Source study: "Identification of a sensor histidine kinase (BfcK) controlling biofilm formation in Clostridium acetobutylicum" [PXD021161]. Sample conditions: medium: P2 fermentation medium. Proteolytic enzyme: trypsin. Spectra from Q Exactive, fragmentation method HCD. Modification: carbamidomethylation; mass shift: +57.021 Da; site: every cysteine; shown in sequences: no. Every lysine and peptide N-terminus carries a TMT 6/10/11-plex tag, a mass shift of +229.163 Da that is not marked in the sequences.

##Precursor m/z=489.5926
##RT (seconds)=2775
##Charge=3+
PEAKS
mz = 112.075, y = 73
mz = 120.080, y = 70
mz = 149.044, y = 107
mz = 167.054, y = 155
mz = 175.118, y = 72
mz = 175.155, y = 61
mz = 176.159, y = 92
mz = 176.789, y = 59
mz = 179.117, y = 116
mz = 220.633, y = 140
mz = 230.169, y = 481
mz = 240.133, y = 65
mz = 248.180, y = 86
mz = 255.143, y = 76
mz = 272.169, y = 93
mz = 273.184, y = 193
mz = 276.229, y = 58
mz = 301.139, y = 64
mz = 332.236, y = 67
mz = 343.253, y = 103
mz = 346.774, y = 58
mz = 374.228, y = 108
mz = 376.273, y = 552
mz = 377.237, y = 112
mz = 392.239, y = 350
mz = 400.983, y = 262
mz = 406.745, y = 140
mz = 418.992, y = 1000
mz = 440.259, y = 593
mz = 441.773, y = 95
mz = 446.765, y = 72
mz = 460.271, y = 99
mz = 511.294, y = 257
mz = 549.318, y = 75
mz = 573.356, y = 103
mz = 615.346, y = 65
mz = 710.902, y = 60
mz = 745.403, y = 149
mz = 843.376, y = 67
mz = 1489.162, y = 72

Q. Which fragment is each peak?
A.
175.118  y1 +R
272.169  y2 +P
440.259  y4 +PA
220.633  y4++
511.294  y5 +A
377.237  b1 +F
843.376  b5
255.143  y2-NH3
460.271  b2-H3PO4
573.356  b3-H3PO4
745.403  b5-H3PO4
240.133  int APA
120.080  F immonium
230.169  intact tag

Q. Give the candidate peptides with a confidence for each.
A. FT[+79.9663]LDGIAPAPR (99%)